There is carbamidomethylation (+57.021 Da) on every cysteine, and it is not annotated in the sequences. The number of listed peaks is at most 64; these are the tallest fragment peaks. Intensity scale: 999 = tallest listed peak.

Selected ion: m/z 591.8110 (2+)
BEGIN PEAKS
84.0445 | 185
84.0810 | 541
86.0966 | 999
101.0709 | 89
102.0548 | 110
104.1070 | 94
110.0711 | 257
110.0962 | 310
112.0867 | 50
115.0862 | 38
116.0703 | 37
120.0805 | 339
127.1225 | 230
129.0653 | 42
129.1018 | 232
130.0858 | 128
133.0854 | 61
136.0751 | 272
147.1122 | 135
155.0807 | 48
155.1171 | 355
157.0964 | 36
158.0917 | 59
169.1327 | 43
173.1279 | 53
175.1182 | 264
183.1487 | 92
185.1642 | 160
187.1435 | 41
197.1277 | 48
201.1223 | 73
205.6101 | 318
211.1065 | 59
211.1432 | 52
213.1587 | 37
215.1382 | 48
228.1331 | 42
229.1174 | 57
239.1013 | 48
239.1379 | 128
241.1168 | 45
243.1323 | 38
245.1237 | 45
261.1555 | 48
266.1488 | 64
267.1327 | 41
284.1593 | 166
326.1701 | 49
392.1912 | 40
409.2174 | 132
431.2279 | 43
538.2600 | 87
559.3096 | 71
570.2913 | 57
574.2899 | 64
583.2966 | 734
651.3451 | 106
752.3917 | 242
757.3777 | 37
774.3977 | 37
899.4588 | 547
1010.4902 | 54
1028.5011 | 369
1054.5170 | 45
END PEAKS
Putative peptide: [Delta:H(2)C(2)]-KEFTLEFSR 90%
Modified residues: an acetaldehyde adduct on the N-terminus
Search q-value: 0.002
Precursor neutral mass: 1181.607 Da
Identified fragments:
Imm-E-H2O	84.0445
Imm-K-NH3	84.0810
Imm-L/I	86.0966
Imm-E	102.0548
Imm-R-NH3	112.0867
Imm-F	120.0805
a1	127.1225
b1	155.1171
y1-NH3	158.0917
y1	175.1182
internal TL-CO	187.1435
internal TL-H2O	197.1277
internal TL	215.1382
internal LE	243.1323
y2-NH3	245.1237
b2-H2O	266.1488
b2-NH3	267.1327
b2	284.1593
y3-NH3	392.1912
y3	409.2174
b3	431.2279
y4	538.2600
precursor-NH3++	583.2966
y5	651.3451
y6	752.3917
b6-NH3	757.3777
b6	774.3977
y7	899.4588
y8-H2O	1010.4902
y8	1028.5011

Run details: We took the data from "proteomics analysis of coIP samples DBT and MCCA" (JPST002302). The sample was taken from Mus musculus. The sample: genotype: wild type; treatment: anti-MCCA antibody pull-down. Protein digestion was performed with trypsin. The spectra come from Q Exactive, and fragmentation was by HCD.